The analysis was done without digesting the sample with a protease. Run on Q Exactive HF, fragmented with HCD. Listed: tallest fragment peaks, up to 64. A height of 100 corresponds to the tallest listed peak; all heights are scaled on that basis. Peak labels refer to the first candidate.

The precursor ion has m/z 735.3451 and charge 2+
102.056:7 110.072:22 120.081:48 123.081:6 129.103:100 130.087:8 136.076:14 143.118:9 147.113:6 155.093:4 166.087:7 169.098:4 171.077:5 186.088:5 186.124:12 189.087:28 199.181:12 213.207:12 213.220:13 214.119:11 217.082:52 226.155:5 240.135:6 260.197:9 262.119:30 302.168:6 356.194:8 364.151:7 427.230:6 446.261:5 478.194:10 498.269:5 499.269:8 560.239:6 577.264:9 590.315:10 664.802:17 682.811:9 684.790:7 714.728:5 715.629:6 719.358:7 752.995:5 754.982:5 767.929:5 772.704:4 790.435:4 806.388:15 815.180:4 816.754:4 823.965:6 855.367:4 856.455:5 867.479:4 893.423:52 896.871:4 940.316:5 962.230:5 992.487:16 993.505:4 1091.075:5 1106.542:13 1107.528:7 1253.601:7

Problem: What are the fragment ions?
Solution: 260.197 -> y2 | 446.261 -> y4 | 590.315 -> y6 | 719.358 -> y7 | 806.388 -> y8 | 893.423 -> y9 | 992.487 -> y10 | 1106.542 -> y11 | 1253.601 -> y12 | 217.082 -> b2 | 364.151 -> b3 | 478.194 -> b4 | 577.264 -> b5 | 560.239 -> b5-17 | 189.087 -> a2 | 186.124 -> int(NV-28) | 214.119 -> int(NV) | 262.119 -> int(FN) | 102.056 -> immonium E | 120.081 -> immonium F

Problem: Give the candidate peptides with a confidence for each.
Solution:
  SEFNVSSEGSGEKL - near certain, 99%

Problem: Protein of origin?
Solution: U3 small nucleolar RNA-associated protein 14 homolog A (UTP14A, Q9BVJ6), residues 72 to 85.

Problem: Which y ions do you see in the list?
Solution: y2, y4, y6, y7, y8, y9, y10, y11 and y12.